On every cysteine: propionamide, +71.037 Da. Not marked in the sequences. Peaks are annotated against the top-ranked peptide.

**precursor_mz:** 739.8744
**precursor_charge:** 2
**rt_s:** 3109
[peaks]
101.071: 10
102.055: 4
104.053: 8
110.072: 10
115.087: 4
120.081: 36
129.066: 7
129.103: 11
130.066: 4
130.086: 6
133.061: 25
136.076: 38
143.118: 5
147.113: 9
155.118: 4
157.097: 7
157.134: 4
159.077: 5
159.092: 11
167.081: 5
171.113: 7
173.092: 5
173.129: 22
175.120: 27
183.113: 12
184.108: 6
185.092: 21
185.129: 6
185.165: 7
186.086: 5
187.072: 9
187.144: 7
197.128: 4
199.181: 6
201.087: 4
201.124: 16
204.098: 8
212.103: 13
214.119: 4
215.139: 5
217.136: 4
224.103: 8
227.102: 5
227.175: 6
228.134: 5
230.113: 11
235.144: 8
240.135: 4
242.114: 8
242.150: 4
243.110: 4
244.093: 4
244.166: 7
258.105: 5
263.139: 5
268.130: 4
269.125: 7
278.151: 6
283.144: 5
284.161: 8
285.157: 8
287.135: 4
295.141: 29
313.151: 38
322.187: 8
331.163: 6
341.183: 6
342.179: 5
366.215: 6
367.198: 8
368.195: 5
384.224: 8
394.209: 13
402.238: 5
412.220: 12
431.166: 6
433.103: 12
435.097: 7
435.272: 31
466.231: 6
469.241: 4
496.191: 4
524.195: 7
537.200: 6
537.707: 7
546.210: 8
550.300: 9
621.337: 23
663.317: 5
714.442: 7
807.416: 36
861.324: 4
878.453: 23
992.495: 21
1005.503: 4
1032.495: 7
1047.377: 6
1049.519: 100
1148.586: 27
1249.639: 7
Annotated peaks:
- 101.071: a2
- 120.081: immonium F
- 129.066: b2
- 129.103: VG-CO internal
- 157.097: VG internal
- 159.077: GT internal
- 159.092: immonium W
- 173.129: TV-CO internal
- 175.120: y1
- 183.113: TV-H2O internal
- 186.086: NA internal
- 187.072: AD internal
- 201.124: TV internal
- 212.103: b3-H2O
- 230.113: b3
- 243.110: GNA internal
- 313.151: b4-H2O
- 322.187: y2
- 331.163: b4
- 342.179: VGNA internal
- 412.220: b5-H2O
- 435.272: y3
- 469.241: b6-H2O
- 550.300: y4
- 621.337: y5
- 807.416: y6
- 878.453: y7
- 992.495: y8
- 1032.495: y9-NH3
- 1049.519: y9
- 1148.586: y10
- 1249.639: y11
Best candidate: AGTTVGNAWADLFR (99%)
Modified residues: none
Backbone bonds with an ion: 12 of 13
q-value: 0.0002
Neutral mass: 1477.734 Da
Order not shown by the fragments: A1-G2

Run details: Enzyme: trypsin. These spectra were measured on Q Exactive.